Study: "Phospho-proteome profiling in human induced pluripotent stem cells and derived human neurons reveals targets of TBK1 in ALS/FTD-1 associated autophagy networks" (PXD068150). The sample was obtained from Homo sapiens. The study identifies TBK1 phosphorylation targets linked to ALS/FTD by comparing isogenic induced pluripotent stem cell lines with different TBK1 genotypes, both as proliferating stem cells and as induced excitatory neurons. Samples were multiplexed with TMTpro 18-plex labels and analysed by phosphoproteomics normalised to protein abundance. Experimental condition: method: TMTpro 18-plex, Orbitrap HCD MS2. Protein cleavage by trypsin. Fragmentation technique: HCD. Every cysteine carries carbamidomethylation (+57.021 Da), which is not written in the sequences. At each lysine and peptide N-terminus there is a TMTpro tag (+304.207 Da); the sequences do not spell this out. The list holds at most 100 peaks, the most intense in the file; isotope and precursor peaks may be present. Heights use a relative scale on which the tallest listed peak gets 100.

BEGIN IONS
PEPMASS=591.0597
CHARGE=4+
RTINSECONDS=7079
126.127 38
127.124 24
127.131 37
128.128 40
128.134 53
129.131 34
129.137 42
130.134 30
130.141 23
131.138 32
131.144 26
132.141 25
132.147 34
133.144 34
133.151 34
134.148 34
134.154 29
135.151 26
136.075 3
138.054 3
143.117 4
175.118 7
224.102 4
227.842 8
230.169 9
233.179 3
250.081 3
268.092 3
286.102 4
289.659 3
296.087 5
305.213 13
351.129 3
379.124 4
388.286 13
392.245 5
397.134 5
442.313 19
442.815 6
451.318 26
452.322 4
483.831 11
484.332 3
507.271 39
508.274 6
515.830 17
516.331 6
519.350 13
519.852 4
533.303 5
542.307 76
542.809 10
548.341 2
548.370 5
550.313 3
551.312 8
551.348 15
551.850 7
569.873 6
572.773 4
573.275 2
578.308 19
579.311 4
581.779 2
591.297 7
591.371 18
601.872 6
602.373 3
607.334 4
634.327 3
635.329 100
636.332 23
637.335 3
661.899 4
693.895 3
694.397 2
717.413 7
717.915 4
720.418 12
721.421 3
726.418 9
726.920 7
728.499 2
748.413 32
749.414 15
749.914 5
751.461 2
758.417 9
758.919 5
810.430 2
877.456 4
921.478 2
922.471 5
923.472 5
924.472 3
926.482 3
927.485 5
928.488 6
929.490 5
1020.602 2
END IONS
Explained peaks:
- 451.318: y1+
- 442.313: y2++
- 515.830: y3++
- 551.348: y4++
- 601.872: y5++
- 392.245: b1+
- 507.271: b2+
- 578.308: b3+
- 635.329: b4+
- 748.413: b5+
- 877.456: b6+
- 483.831: y3-CH4SO++
- 519.350: y4-CH4SO++
- 569.873: y5-CH4SO++
- 693.895: y7-H3PO4++
- 758.417: y8-H3PO4++
- 550.313: a3+
- 607.334: a4+
- 720.418: a5+
- 305.213: tag ion
- 126.127: tag reporter
- 127.124: tag reporter
- 127.131: tag reporter
- 128.128: tag reporter
- 128.134: tag reporter
- 129.131: tag reporter
- 129.137: tag reporter
- 130.134: tag reporter
- 130.141: tag reporter
- 131.138: tag reporter
- 131.144: tag reporter
- 132.141: tag reporter
- 132.147: tag reporter
- 133.144: tag reporter
- 133.151: tag reporter
- 134.148: tag reporter
- 134.154: tag reporter
- 135.151: tag reporter
- 442.815: y2++ iso1
- 452.322: y1+ iso1
- 484.332: y3-CH4SO++ iso1
- 508.274: b2+ iso1
- 516.331: y3++ iso1
- 519.852: y4-CH4SO++ iso1
- 551.850: y4++ iso1
- 579.311: b3+ iso1
- 602.373: y5++ iso1
- 636.332: b4+ iso1
- 637.335: b4+ iso2
- 694.397: y7-H3PO4++ iso1
- 721.421: a5+ iso1
- 749.414: b5+ iso1
- 758.919: y8-H3PO4++ iso1
What it could be:
1. SDAGLES[Phospho]DTAM[Oxidation]KK 99%
Mods: phosphorylation on S7 and oxidation on M11 | Elemental formula: C78[13C]21H169N18[15N]6O36PS | Explained intensity: 77% | Bonds covered: 11 of 12 | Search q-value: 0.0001 | Measured neutral mass: 2360.210 Da | Order not fixed by the main ion series: S7-D8